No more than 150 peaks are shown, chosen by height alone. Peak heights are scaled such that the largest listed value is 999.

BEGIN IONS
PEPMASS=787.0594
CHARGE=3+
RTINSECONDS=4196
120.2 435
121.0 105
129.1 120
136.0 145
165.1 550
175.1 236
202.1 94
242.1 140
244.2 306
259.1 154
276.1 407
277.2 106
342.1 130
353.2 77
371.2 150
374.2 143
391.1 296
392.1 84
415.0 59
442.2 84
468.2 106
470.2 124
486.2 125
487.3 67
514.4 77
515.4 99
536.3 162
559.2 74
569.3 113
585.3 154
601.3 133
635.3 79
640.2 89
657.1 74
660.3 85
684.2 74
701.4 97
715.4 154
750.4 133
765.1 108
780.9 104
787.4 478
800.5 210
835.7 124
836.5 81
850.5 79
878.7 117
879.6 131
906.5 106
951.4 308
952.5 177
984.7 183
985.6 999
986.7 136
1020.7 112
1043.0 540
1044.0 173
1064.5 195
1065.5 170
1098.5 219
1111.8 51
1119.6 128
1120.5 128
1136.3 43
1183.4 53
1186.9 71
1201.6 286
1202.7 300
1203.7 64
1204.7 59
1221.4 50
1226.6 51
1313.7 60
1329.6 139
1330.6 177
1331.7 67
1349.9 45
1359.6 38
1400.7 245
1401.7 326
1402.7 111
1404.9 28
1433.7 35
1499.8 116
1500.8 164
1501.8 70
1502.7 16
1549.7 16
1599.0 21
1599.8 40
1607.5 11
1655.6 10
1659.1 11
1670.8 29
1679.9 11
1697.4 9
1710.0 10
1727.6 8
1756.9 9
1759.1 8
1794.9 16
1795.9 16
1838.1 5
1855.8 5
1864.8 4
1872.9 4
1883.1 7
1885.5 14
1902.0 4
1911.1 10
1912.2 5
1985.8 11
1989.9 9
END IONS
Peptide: FQDPDSAVVAQHLTNTVFVDR, 99%
Mods: none
Molecular formula: C104H159N29O34
Precursor error: -1.7 ppm
Backbone bonds with an ion: 15 of 20
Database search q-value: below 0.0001
Precursor neutral mass: 2358.156 Da
Annotation:
  1043.0 y19++
  120.2 immonium F
  276.1 b2
  951.4 y8
  391.1 b3
  1201.6 y10
  1400.7 y12
  175.1 y1
  1064.5 y9
  952.5 y8 iso1
  536.3 y4
  259.1 b2-NH3
  585.3 b5-H2O
  371.2 y3-H2O
  374.2 b3-NH3
  1329.6 y11
  601.3 y10++
  750.4 y13++
  835.7 y15++
  470.2 b4-H2O
  1499.8 y13
  392.1 b3 iso1
  850.5 y7
  635.3 y5
  1599.0 y14
  1756.9 y16

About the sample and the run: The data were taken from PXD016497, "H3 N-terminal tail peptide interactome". The sample material stems from Xenopus laevis. The sample: material: egg extract; extract: biotinylated H3.3 N-terminal tail peptide pull-down, streptavidin beads. Digestion protease: trypsin. MS/MS on Orbitrap Fusion, fragmentation by HCD. The fragment scans are low resolution (about ±0.5 m/z).